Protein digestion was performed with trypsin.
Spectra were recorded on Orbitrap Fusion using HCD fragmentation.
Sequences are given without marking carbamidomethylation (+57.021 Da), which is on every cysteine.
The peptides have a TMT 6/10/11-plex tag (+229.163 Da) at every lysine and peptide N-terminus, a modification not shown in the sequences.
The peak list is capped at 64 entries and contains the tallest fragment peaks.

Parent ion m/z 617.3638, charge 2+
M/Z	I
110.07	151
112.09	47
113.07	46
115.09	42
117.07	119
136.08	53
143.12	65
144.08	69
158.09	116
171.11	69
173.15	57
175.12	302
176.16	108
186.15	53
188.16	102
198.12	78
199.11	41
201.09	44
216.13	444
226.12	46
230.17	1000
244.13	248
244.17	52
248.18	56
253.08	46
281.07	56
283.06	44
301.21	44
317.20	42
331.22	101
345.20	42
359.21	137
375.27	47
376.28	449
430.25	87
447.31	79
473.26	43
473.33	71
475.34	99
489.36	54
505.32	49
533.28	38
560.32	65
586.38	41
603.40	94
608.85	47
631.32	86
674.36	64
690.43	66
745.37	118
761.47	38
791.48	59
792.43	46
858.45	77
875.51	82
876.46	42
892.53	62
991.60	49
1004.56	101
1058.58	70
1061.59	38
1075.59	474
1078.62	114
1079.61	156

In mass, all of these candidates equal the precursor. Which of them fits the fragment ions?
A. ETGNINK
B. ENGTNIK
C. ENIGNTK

B

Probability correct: 90%
Peak assignments: whole tag 230.17, a_1 331.22, b_1 359.21, y_1 376.28, b_2 473.26, y_2 489.36, y_3-NH3 586.38, y_3 603.40, precursor-NH3^2+ 608.85, b_4 631.32, b_5 745.37, y_5 761.47, b_6 858.45, y_6 875.51